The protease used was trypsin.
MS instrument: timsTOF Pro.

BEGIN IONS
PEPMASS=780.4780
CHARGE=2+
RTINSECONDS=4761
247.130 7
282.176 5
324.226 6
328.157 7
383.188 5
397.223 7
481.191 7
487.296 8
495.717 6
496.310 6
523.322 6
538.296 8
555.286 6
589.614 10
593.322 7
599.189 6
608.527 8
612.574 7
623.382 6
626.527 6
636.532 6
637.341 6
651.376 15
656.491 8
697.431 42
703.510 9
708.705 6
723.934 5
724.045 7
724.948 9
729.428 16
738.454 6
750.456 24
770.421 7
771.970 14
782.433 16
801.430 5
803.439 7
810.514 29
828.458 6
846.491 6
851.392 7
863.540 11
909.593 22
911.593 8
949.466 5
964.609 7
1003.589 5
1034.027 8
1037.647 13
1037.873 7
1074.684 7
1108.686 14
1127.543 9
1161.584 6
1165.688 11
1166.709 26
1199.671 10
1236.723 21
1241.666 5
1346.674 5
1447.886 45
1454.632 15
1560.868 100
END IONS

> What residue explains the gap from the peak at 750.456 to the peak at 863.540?
Spacing 113.084 -> leucine or isoleucine (L/I), residue mass 113.084.

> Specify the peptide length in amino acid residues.
The peptide has 15 residues.

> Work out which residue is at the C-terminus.
That is arginine (R).

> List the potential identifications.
{"LPLAGAQVLPIVVNR": 0.99}

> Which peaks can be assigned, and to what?
487.296,y4
697.431,y6
810.514,y7
909.593,y8
1037.647,y9
1108.686,y10
1165.688,y11
1236.723,y12
723.934,y14^2+
324.226,b3
523.322,b6
651.376,b7
750.456,b8
863.540,b9
846.491,b9-NH3
623.382,a7
771.970,prec-NH3^2+
328.157,int AGAQ
538.296,int PLAGAQ

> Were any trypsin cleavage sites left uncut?
It has none.

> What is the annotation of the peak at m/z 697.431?
The peak at m/z 697.431 belongs to y6, i.e. the last 6 residues (PIVVNR), charge 1+.

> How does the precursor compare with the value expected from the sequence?
Referenced to the computed m/z of 780.4852, the error is -9.3 ppm.

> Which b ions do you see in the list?
b3, b6, b7, b8 and b9.